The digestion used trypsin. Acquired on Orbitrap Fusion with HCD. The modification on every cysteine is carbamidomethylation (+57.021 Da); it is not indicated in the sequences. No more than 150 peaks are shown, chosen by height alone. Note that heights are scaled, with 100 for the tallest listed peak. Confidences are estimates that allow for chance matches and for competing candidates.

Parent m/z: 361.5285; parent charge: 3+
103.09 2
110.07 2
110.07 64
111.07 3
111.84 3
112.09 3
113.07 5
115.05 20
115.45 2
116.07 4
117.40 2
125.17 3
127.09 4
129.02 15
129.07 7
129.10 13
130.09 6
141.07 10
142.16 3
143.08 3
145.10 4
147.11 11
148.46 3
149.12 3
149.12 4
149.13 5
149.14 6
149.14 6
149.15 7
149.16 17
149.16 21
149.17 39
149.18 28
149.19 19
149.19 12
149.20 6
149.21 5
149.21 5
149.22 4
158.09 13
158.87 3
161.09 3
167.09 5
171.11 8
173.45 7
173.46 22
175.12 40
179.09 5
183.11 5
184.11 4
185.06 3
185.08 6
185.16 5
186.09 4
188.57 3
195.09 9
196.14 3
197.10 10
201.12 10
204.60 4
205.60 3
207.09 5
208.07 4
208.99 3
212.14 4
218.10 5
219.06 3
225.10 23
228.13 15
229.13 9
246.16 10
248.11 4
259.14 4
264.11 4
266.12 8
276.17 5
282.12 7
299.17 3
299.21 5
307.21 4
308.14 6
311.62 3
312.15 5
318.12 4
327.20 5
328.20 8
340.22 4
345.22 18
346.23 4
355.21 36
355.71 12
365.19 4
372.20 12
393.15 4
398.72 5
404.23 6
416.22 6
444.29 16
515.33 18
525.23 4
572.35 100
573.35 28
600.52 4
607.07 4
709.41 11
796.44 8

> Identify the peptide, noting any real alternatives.
1. GGATSHGAVVAR, probability 99%

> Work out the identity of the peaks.
y6 = 572.35, immonium H = 110.07, y1 = 175.12, y7++ = 355.21, y6 isotope = 573.35, b2 = 115.05, y3 = 345.22, y5 = 515.33, y4 = 444.29, int(GAV) = 228.13, a3 = 158.09, y7++ isotope = 355.71, y7 = 709.41, y2 = 246.16, y2-NH3 = 229.13, int(HGA) = 266.12, y8 = 796.44, y3-NH3 = 328.20, int(SHG) = 282.12, int(GAVV) = 327.20, y8++ = 398.72, int(SHG-H2O) = 264.11, y3 isotope = 346.23, b3 = 186.09, int(HGAV) = 365.19, immonium R-NH3 = 112.09, immonium H isotope = 111.07

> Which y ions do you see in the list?
y1, y2, y3, y4, y5, y6, y7 and y8.

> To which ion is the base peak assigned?
mz=572.35; ion=y6; description=the last 6 residues (GAVVAR), charge 1+

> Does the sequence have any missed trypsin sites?
No missed sites.

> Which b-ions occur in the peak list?
b2 and b3.